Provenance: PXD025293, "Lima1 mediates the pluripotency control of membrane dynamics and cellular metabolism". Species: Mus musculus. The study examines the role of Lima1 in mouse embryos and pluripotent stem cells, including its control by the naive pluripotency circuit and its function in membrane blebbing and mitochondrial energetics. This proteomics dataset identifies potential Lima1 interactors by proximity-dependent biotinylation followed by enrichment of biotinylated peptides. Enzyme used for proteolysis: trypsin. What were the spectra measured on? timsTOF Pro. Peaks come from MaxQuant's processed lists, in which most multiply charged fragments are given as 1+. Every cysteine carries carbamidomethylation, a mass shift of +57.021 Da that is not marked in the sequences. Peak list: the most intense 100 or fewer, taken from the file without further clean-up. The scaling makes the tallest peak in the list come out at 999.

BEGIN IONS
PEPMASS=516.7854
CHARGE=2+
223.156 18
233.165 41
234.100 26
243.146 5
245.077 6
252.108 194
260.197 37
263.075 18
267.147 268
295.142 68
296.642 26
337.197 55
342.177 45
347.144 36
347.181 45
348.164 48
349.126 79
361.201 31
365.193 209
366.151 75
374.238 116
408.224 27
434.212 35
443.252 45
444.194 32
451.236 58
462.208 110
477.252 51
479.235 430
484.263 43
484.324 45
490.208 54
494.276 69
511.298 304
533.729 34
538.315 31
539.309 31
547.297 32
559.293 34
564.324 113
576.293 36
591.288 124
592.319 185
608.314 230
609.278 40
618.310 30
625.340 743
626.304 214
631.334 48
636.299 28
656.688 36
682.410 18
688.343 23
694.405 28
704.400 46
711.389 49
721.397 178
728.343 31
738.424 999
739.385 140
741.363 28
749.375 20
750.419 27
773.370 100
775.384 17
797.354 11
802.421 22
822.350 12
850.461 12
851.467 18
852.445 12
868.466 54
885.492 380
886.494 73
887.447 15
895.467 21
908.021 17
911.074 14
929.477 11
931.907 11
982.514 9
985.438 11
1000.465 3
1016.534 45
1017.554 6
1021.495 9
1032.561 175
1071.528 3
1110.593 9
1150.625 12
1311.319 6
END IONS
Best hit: FFINHNIK (firm)
Mods: none; Formula: C50H73N13O11; Calculated mass: 1031.5553 Da; Mass error: +1.0 ppm; Bond coverage: 6 of 7; Protein match: E3 ubiquitin-protein ligase NEDD4 (Nedd4, P46935); Protein's organism: Mus musculus; Peptide ends: one end was not made by the enzyme
Peaks accounted for:
260.20  y2+
374.24  y3+
511.30  y4+
625.34  y5+
738.42  y6+
885.49  y7+
443.25  y7++
295.14  b2+
408.22  b3+
773.37  b6+
494.28  y4-NH3+
608.31  y5-NH3+
721.40  y6-NH3+
361.20  y6-NH3++
868.47  y7-NH3+
267.15  a2+
1032.56  precursor+
252.11  int(NH)
365.19  int(INH)
366.15  int(NHN)
479.24  int(INHN)
886.49  y7+ 13C